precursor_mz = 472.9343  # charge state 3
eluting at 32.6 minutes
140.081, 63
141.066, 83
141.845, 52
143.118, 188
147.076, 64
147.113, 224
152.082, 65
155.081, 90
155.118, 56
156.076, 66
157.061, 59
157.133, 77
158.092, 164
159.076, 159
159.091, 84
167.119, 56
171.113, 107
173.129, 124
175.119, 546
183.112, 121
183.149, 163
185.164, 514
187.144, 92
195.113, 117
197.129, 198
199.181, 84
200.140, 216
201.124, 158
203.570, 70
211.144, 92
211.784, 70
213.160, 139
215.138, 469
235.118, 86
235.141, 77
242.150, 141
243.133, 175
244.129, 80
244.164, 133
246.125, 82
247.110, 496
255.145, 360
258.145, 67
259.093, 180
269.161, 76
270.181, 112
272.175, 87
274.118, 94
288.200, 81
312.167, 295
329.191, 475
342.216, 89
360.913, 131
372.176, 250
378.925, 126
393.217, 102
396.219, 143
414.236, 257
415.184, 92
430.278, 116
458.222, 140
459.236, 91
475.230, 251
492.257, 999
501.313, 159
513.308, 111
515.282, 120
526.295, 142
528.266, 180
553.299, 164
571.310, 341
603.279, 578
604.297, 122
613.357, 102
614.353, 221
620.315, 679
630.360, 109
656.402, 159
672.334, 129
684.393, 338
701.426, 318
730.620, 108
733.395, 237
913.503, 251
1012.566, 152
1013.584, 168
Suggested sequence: AKEELIIQYGPR (99%)
Modified residues: none | Molecular formula: C64H105N17O19 | Theoretical neutral mass: 1415.7773 Da | Precursor error: +2.7 ppm | Bonds covered: 9 of 11 | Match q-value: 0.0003 | Protein: Ribosome biogenesis protein tsr1 (MMYC01_202107, A0A175WB42) | Taxon: Madurella mycetomatis | Precursor neutral mass: 1415.781 Da
Identified fragments: y1-NH3+ (158.092), y1+ (175.119), b2-NH3+ (183.112), b2+ (200.140), y2-NH3+ (255.145), y2+ (272.175), y3-NH3+ (312.167), y3+ (329.191), int(EEL) (372.176), b4+ (458.222), y4-NH3+ (475.230), y4+ (492.257), b5-H2O+ (553.299), b5+ (571.310), y5+ (620.315), a6+ (656.402), b6+ (684.393), y6+ (733.395)

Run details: Sampled organism(s): Madurella mycetomatis. Experimental condition: strain: MM55; material: mycelia; treatment: iron limitation; time: 7 days; medium: iron-deplete yeast nitrogen base with glucose and glutamine, pH 6.5; extract: SDS lysate, FASP tryptic digest. The peptides come from proteins digested with trypsin. Peptides were fragmented with HCD and the spectra were recorded on Q Exactive.